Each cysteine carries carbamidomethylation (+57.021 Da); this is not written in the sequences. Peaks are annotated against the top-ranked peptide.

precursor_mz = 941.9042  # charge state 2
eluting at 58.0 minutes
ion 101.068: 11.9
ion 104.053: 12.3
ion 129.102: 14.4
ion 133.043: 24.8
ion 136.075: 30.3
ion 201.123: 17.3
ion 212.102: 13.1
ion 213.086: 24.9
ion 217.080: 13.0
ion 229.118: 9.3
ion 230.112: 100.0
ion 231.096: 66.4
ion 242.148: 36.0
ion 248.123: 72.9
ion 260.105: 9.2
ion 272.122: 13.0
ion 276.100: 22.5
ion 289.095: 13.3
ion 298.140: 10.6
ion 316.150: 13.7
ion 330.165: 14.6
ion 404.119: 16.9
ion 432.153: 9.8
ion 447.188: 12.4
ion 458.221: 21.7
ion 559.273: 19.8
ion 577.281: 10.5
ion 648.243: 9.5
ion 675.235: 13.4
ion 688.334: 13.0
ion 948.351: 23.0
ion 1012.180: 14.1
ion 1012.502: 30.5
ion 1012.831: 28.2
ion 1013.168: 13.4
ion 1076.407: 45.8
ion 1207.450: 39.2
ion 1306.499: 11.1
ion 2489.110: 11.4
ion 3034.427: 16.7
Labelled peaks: 248.123 [y2 +QT], 577.281 [y5 +TDI], 272.122 [b3 +GDV], 432.153 [b4 +C], 675.235 [b6 +QD], 948.351 [b8 +CI], 1076.407 [b9 +Q], 1207.450 [b10 +M], 230.112 [y2-H2O], 231.096 [y2-NH3], 458.221 [y4-H2O], 559.273 [y5-H2O], 201.123 [int. VT], 217.080 [int. TD], 229.118 [int. DI], 242.148 [int. IQ], 260.105 [int. VC], 289.095 [int. CQ], 298.140 [int. VTD-H2O], 316.150 [int. VTD], 330.165 [int. TDI], 404.119 [int. CQD], 447.188 [int. MVTD], 104.053 [imm. M], 133.043 [imm. C(cam)]
Peptide call: GDVCQDCIQMVTDIQT
Confidence: very high
Mods: only the fixed ones; Formula: C74H123N21O30S3; Matched intensity: 71%; Bonds covered: 8 of 15; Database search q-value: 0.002; Protein: Prosaposin (PSAP, P07602); Residues: 195-210

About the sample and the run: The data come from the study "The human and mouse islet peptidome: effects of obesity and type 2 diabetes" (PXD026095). Species in the dataset: Homo sapiens and Mus musculus. No protease digestion was performed before the peptides were measured. The instrument used was Q Exactive.